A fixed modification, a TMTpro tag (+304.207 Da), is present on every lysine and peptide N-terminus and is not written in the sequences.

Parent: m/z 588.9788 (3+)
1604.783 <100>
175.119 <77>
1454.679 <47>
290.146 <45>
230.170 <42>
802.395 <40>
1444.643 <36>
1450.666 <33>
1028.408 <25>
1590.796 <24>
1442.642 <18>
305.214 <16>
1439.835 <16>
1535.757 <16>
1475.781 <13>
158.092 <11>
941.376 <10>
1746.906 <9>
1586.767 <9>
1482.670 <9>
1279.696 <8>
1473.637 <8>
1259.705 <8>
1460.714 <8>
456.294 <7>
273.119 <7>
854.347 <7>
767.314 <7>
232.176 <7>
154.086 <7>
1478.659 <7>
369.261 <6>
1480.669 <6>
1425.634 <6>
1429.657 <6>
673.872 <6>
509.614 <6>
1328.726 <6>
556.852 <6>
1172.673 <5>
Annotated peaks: 175.119 = y1 +R; 290.146 = y2 +D; 767.314 = y7; 854.347 = y8 +S; 941.376 = y9 +S; 1028.408 = y10 +S; 369.261 = b1(2+) +K; 456.294 = b3(2+) +SS; 1172.673 = b6 +SSS; 1259.705 = b7 +S; 673.872 = b8(2+) +S; 1475.781 = b9 +E; 1590.796 = b10 +D; 158.092 = y1-NH3; 273.119 = y2-NH3; 1328.726 = b8-H2O; 305.214 = whole tag
Peptide matches:
  KSSSSSSSEDR 99%
Mods: only the fixed ones; Theoretical neutral mass: 1763.9147 Da; Error: -0.1 ppm; Explained intensity: 39%; Protein match: Serine/threonine-protein kinase B-raf (Braf, P28028); Taxon: Mus musculus; Order taken from the database: none

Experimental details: Derived from Mus musculus. Experimental condition: strain: C57BL/6J; genotype: wild type; mixed in run: ages 6, 15, 24 and 30 months. Peptides were generated by digestion with trypsin. Instrument of acquisition: Orbitrap Fusion Lumos.